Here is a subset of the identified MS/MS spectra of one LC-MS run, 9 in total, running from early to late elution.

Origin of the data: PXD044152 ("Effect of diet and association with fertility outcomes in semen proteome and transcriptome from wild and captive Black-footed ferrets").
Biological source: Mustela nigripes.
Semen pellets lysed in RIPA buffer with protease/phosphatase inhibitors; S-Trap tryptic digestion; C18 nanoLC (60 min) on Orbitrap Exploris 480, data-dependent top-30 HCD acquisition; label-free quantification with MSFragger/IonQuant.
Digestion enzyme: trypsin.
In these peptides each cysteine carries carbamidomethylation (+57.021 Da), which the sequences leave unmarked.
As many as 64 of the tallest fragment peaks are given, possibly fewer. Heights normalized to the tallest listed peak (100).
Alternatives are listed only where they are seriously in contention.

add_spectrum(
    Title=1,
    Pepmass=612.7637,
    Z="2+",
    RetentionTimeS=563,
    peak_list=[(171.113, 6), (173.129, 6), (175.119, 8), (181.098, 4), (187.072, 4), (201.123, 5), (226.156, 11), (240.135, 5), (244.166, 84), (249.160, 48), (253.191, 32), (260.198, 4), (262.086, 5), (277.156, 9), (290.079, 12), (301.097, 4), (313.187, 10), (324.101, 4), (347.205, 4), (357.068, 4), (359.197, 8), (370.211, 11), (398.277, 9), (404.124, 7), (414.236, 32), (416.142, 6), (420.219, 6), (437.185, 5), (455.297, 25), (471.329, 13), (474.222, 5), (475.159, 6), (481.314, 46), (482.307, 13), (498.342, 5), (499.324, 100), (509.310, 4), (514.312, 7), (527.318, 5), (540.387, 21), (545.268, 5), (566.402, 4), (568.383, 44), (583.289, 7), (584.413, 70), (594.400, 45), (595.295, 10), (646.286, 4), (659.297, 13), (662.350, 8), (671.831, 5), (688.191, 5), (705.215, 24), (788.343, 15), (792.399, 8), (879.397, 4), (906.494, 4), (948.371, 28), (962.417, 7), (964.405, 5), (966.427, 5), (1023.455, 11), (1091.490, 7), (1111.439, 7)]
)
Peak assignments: y2 at 244.17, y3 at 359.20, y4 at 474.22, y6 at 659.30, y7 at 788.34, y8 at 948.37, y9 at 1111.44, b2 at 277.16, b3 at 437.19, y2-H2O at 226.16, a2 at 249.16, internal-CEN at 404.12, internal-NADD at 416.14, internal-CENA at 475.16
Putative peptide: LYCENADDPK - secure
Observed mass: 1223.513 Da
Apparently also in the isolation window: VTGSGCSLDTAR (2+), giving y1 at 175.12, b2 at 201.12, y3 at 347.21, y6 at 662.35, y8 at 879.40, y9 at 966.43, y10 at 1023.46

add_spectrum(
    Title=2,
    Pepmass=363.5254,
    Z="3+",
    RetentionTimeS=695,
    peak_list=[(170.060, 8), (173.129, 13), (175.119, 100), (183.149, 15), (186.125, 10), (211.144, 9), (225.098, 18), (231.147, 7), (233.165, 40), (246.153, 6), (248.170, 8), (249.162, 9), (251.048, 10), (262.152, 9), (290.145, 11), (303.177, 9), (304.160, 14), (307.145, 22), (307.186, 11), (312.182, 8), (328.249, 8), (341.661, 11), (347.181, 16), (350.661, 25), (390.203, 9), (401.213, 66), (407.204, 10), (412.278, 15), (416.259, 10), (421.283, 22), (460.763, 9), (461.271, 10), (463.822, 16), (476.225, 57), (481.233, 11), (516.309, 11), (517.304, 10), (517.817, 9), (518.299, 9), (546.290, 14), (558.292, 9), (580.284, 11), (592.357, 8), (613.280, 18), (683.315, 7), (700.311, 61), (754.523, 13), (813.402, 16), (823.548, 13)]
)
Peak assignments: y1 at 175.12, y2 at 290.15, y3 at 476.23, y4 at 613.28, y4²⁺ at 307.15, y5 at 700.31, y5²⁺ at 350.66, y6 at 813.40, y6²⁺ at 407.20, y5-H2O²⁺ at 341.66, b3-H2O²⁺ at 186.13, internal-SH at 225.10
Putative peptide: KFLSHWDR - secure
Observed mass: 1087.554 Da

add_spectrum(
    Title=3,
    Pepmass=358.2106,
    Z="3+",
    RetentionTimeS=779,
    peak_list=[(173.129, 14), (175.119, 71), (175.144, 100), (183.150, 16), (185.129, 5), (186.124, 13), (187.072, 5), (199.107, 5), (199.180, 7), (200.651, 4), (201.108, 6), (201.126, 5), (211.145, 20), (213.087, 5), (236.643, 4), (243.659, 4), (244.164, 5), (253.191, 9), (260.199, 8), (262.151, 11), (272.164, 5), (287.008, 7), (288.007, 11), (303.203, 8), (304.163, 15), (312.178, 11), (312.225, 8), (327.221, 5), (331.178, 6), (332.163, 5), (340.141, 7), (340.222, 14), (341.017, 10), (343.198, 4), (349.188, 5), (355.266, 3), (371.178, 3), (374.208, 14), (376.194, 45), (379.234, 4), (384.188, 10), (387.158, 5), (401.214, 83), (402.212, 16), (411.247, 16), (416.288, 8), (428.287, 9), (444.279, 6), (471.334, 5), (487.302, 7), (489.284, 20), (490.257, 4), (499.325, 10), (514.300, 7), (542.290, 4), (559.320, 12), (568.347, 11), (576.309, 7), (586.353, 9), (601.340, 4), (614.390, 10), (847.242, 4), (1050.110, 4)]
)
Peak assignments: y1 at 175.12, y2 at 304.16, y3 at 401.21, y3²⁺ at 201.11, y4 at 514.30, b2 at 186.12, b5 at 559.32, y3-NH3 at 384.19, b4-NH3 at 379.23, internal-PIY at 374.21
Putative peptide: GKPIYIPER - secure
Observed mass: 1071.610 Da

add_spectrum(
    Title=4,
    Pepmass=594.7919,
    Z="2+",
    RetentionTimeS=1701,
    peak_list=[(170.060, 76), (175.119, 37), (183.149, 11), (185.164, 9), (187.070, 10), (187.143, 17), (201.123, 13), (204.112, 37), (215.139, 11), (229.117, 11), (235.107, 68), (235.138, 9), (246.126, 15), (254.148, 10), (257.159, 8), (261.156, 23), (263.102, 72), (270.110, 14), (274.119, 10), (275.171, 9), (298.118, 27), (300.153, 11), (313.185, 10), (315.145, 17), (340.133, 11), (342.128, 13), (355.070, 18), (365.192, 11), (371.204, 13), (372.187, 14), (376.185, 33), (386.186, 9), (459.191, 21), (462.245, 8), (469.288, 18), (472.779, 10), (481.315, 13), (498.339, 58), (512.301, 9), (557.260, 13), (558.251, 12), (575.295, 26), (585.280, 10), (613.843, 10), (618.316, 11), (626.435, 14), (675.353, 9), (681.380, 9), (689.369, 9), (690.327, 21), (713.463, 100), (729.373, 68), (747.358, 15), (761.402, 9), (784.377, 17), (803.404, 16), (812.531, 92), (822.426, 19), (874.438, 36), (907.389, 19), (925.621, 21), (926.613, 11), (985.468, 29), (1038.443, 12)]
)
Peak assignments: y2 at 261.16, y4 at 575.30, y5 at 690.33, y6 at 803.40, y7 at 874.44, b2 at 315.15, b3 at 386.19, y3-H2O at 371.20, y3-NH3 at 372.19, y8-NH3 at 985.47, b2-NH3 at 298.12
Putative peptide: WQALDWQNK - secure
Observed mass: 1187.569 Da
Apparently also in the isolation window: DFIVSKPILR (2+), giving y1 at 175.12, b2 at 263.10, b3 at 376.19, y4 at 498.34, y5 at 626.44, y6 at 713.46, y7 at 812.53, y8 at 925.62

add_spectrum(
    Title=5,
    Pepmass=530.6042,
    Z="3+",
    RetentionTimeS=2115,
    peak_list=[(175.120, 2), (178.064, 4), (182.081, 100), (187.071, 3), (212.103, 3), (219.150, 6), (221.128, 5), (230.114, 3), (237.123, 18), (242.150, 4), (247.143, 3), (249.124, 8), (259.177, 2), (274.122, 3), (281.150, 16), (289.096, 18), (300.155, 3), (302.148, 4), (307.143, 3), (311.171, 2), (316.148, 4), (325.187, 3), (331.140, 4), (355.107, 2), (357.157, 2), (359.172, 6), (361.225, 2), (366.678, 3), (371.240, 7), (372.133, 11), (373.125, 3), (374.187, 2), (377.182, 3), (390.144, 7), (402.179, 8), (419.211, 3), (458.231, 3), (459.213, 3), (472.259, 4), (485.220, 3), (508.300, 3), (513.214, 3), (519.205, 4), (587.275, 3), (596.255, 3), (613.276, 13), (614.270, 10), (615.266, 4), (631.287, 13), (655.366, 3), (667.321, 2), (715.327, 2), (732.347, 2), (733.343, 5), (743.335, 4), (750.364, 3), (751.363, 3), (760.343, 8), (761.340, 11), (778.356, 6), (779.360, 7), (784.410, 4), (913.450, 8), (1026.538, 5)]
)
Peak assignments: y1 at 175.12, y3 at 371.24, y4 at 508.30, y5 at 655.37, y6 at 784.41, y7 at 913.45, y8 at 1026.54, a2 at 237.12
Putative peptide: TYGELLEEFHPVR - probable
Observed mass: 1588.791 Da

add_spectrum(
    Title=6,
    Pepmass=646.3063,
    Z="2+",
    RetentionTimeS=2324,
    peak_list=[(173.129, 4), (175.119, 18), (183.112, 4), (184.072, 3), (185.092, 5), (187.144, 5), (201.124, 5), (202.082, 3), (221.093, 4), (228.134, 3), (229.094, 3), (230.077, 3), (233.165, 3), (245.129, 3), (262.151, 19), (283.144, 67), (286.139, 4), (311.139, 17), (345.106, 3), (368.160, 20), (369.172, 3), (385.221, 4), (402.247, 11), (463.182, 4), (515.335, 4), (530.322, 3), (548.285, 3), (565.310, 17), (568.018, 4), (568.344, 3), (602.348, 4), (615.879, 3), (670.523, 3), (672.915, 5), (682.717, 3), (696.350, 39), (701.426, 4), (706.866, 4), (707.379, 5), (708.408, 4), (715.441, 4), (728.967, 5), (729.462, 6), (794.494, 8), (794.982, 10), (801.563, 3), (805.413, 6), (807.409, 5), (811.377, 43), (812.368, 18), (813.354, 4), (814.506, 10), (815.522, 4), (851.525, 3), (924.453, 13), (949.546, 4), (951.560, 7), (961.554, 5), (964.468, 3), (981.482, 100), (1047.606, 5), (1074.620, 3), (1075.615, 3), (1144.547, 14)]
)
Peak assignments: y1 at 175.12, y4 at 402.25, y5 at 565.31, y6 at 696.35, y7 at 811.38, y8 at 924.45, y9 at 981.48, y10 at 1144.55, b2 at 311.14, b3 at 368.16, y4-NH3 at 385.22, y5-NH3 at 548.29, a2 at 283.14, internal-YG at 221.09, internal-GGL at 228.13, internal-GLD at 286.14
Putative peptide: FYGLDMYGGLR - probable
Observed mass: 1290.598 Da

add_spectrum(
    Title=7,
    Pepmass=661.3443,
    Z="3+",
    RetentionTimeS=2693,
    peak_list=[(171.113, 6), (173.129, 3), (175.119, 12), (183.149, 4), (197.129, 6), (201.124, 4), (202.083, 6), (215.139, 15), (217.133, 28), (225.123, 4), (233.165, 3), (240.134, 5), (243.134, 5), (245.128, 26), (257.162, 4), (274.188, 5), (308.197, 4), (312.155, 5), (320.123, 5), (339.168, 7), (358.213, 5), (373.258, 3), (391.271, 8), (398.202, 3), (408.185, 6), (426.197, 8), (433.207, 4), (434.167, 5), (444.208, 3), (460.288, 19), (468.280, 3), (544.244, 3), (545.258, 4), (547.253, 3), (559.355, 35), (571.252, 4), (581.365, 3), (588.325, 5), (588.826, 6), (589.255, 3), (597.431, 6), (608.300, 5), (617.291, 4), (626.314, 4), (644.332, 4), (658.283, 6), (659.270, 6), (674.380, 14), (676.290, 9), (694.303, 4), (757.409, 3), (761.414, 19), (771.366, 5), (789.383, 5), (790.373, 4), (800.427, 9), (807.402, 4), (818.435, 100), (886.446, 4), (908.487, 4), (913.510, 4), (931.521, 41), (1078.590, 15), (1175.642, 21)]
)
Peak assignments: y1 at 175.12, y2 at 274.19, y3 at 373.26, y4 at 460.29, y5 at 559.36, y6 at 674.38, y7 at 761.41, y8 at 818.44, y9 at 931.52, y10 at 1078.59, y11 at 1175.64, y11²⁺ at 588.33, b2 at 243.13, b4 at 444.21, b6 at 694.30, y2-NH3 at 257.16, y8-H2O at 800.43, y9-H2O at 913.51, b2-H2O at 225.12, b3-H2O at 339.17, b4-H2O at 426.20, b5-H2O at 589.26, b6-H2O at 676.29, b7-H2O at 789.38, a2 at 215.14, internal-LG at 171.11, internal-SI-CO at 173.13, internal-SI at 201.12, internal-NS at 202.08, internal-PF-CO at 217.13, internal-PF at 245.13, internal-IPF at 358.21, internal-PFLGSD at 617.29, y11²⁺ iso1 at 588.83
Putative peptide: ELNSYSIPFLGSDVSVVR - secure
Observed mass: 1981.011 Da

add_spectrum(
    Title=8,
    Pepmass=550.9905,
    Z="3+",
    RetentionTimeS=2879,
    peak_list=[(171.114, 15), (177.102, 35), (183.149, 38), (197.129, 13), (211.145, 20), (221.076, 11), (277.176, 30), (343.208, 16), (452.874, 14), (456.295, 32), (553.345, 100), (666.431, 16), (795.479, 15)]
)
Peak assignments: y3 at 343.21, y4 at 456.30, y5 at 553.35, y5²⁺ at 277.18, y6 at 666.43, y7 at 795.48, a2 at 177.10, internal-PI-CO at 183.15, internal-PI at 211.15
Putative peptide: GFNPILTLELPLAPR - probable
Observed mass: 1649.950 Da

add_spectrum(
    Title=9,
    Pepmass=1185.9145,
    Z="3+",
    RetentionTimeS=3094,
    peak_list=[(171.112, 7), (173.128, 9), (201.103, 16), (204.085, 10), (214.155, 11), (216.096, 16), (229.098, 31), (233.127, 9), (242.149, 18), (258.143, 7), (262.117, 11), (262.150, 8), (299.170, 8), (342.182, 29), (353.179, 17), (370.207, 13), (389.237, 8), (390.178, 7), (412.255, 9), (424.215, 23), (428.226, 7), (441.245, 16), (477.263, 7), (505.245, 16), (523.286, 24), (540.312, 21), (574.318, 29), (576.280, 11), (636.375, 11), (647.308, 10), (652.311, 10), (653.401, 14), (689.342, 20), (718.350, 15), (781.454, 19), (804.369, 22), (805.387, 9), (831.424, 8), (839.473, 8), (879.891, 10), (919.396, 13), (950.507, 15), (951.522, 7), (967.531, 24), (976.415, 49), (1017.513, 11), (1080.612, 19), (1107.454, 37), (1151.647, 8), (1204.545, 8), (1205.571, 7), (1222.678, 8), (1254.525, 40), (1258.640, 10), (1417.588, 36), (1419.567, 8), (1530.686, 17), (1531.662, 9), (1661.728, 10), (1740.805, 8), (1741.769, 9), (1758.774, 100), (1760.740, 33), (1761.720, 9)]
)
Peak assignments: y3 at 389.24, y5 at 574.32, y6 at 689.34, y7 at 804.37, y8 at 919.40, y9 at 976.42, y10 at 1107.45, y11 at 1254.53, y12 at 1417.59, y13 at 1530.69, y14 at 1661.73, y15 at 1758.77, y15²⁺ at 879.89, b2 at 242.15, b3 at 370.21, b4 at 441.25, b5 at 540.31, b6 at 653.40, b7 at 781.45, b8 at 967.53, b9 at 1080.61, b10 at 1151.65, b11 at 1222.68, y2-H2O at 258.14, b3-NH3 at 353.18, b4-NH3 at 424.22, b5-NH3 at 523.29, b6-NH3 at 636.38, b8-NH3 at 950.51, a2 at 214.16, internal-AV at 171.11, internal-PM-CO at 201.10, internal-SQ at 216.10, internal-PM at 229.10, internal-FN at 262.12, internal-QAV at 299.17, internal-PML at 342.18, internal-QFN at 390.18, internal-LQAV at 412.26, internal-LQW at 428.23, internal-PMLY at 505.25, internal-PMLYF at 652.31
Putative peptide: QLQAVLQWIAASQFNVPMLYFMGDDDGQLEK - secure
Observed mass: 3554.722 Da